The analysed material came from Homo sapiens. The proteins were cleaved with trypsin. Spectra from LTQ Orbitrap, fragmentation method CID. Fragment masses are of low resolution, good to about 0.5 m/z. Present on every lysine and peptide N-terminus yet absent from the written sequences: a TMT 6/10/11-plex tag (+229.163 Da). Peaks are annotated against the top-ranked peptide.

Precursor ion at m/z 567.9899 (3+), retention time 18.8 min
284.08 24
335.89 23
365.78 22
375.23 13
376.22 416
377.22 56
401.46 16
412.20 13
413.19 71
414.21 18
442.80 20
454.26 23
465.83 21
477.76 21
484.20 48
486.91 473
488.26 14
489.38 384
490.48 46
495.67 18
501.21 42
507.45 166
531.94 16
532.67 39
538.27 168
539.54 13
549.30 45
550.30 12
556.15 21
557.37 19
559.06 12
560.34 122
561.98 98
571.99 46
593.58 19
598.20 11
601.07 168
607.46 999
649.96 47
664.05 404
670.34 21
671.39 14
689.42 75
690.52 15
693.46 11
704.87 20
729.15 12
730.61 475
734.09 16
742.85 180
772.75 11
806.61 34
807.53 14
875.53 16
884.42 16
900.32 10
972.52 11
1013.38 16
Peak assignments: 284.08 [b3^2], 365.78 [b4^2], 376.22 [y1], 377.22 [y1 M+1], 454.26 [b2], 477.76 [y7-H2O^2], 486.91 [y7^2], 489.38 [y2], 490.48 [y2 M+1], 507.45 [b7^2], 549.30 [b3-H2O], 550.30 [b3-H2O M+1], 560.34 [y3], 561.98 [parent-H2O^3], 571.99 [b8^2], 607.46 [b9^2], 664.05 [b10^2], 689.42 [y4], 690.52 [y4 M+1], 875.53 [y6]
Sequence: HSIYPGEEAIK - almost certain, 99%
PTMs: only the fixed ones
Elemental formula: C72[13C]8H126N16[15N]2O22
Calculated monoisotopic mass: 1700.9503 Da
Precursor mass error: -1.4 ppm
Bond coverage: 8 of 10
Protein's organism: Homo sapiens
Measured neutral mass: 1700.948 Da
Order taken from the database: H1-S2, G6-E7